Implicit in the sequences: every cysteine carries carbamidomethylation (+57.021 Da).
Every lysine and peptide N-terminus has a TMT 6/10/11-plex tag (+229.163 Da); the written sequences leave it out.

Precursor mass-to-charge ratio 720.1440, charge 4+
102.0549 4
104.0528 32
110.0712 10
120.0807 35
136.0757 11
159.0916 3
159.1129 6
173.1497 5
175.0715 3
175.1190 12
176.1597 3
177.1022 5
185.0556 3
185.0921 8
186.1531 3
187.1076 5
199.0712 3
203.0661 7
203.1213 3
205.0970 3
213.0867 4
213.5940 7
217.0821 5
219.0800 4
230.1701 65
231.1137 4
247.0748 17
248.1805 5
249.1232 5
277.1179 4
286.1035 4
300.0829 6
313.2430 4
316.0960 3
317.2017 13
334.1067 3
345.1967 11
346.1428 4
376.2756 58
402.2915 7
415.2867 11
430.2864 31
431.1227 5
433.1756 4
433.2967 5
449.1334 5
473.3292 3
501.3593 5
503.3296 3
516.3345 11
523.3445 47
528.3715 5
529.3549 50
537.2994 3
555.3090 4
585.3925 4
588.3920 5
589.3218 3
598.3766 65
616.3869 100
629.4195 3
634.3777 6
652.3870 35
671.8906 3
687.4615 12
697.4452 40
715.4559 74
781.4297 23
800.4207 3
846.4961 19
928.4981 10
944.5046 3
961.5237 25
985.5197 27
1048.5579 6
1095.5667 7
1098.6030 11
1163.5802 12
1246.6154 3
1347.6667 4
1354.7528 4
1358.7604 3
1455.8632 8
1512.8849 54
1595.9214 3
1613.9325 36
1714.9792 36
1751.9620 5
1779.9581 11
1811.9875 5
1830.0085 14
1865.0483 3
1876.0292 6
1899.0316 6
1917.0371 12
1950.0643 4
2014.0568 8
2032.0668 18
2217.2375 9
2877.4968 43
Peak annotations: imm. E at 102.0549; imm. M at 104.0528; imm. F at 120.0807; int. VS-CO at 159.1129; int. DS-CO at 175.0715; int. GF-CO at 177.1022; int. DS-H2O at 185.0556; int. VS at 187.1076; int. DT-H2O at 199.0712; int. DS at 203.0661; int. GF at 205.0970; int. DT at 217.0821; int. MD-CO at 219.0800; tag ion at 230.1701; int. MD at 247.0748; int. FE-CO at 249.1232; int. FE at 277.1179; int. MDS-H2O at 316.0960; b1 at 317.2017; int. MDS at 334.1067; int. VMD at 346.1428; y1 at 376.2756; a2 at 402.2915; int. GK at 415.2867; b2 at 430.2864; int. SVMD at 433.1756; int. MDSD at 449.1334; a3 at 501.3593; int. TGK at 516.3345; y2 at 523.3445; int. GKL at 528.3715; b3 at 529.3549; int. GKLG at 585.3925; a4 at 588.3920; b4-H2O at 598.3766; b4 at 616.3869; int. TGKL at 629.4195; y3-H2O at 634.3777; y3 at 652.3870; a5 at 687.4615; b5-H2O at 697.4452; b5 at 715.4559; y4 at 781.4297; b6 at 846.4961; y5 at 928.4981; b7 at 961.5237; y6 at 985.5197; b8 at 1048.5579; y7 at 1098.6030; b9 at 1163.5802; b10-H2O at 1246.6154; b11-H2O at 1347.6667; y8 at 1455.8632; y9 at 1512.8849; y10-H2O at 1595.9214; y10 at 1613.9325; y11 at 1714.9792; a13 at 1751.9620; b13 at 1779.9581; y12-H2O at 1811.9875; y12 at 1830.0085; b14-NH3 at 1876.0292; y13-H2O at 1899.0316; y13 at 1917.0371; b15 at 1950.0643; y14-H2O at 2014.0568; y14 at 2032.0668
Possible peptides:
  SIVSVMDSDTTGKLGFEEFK: 99%
Explained intensity: 85%
From protein: Calpain small subunit 2 (CAPNS2, Q96L46)
Protein positions: 126-145
Species: Homo sapiens

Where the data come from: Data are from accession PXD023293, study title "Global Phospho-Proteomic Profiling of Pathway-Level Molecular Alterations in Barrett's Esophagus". The sample was obtained from Homo sapiens. Sample conditions: material: esophageal biopsy; multiplexed: Barrett's esophagus, paired adjacent normal and non-Barrett's control biopsies. Protein digestion was performed with trypsin. These spectra were measured on Q Exactive HF-X. Fragments with a clear isotope pattern were recalculated as singly charged ions.